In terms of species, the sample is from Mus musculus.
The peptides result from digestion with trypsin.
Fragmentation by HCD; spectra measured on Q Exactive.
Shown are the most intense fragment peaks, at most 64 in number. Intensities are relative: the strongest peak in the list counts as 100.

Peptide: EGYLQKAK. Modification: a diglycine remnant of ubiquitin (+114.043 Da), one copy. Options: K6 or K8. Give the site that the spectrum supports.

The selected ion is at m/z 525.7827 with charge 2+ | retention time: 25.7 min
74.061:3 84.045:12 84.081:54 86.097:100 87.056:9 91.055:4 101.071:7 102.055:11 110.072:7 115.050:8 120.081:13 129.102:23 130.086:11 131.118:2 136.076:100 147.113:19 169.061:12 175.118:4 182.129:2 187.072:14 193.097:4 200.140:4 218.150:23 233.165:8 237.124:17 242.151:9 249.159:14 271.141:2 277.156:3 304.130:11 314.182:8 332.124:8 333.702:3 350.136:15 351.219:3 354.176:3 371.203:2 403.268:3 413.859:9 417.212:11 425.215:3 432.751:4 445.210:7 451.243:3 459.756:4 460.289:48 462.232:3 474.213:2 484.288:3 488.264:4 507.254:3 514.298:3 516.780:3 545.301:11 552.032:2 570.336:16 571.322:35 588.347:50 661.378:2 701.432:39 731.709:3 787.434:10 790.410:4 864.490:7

The evidence from y1 at 147.113, y2 at 218.150 and b6²⁺ at 417.212 fits K6 and not K8. It sits on K6: EGYLQK[GG]AK.

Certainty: secure, 99%
Peak annotations: 86.097 (L/I immonium); 136.076 (Y immonium); 84.081 (K-NH3 immonium); 588.347 (y4); 460.289 (y3); 701.432 (y5); 571.322 (y4-NH3); 129.102 (y1-H2O); 218.150 (y2); 147.113 (y1); 570.336 (y4-H2O); 350.136 (b3); 187.072 (b2); 249.159 (int YL-CO); 84.045 (E-H2O immonium); 169.061 (b2-H2O); 417.212 (b6²⁺); 130.086 (y1-NH3); 102.055 (a1); 242.151 (int LQ); 314.182 (int K[GG]A); 332.124 (b3-H2O); 864.490 (y6); 445.210 (b4-H2O); 101.071 (Q immonium); 200.140 (y2-H2O); 432.751 (y6²⁺); 277.156 (int YL); 484.288 (int LQK[GG]); 516.780 (p-H2O²⁺); 351.219 (y5²⁺); 462.232 (int GYLQ); 371.203 (int QK[GG])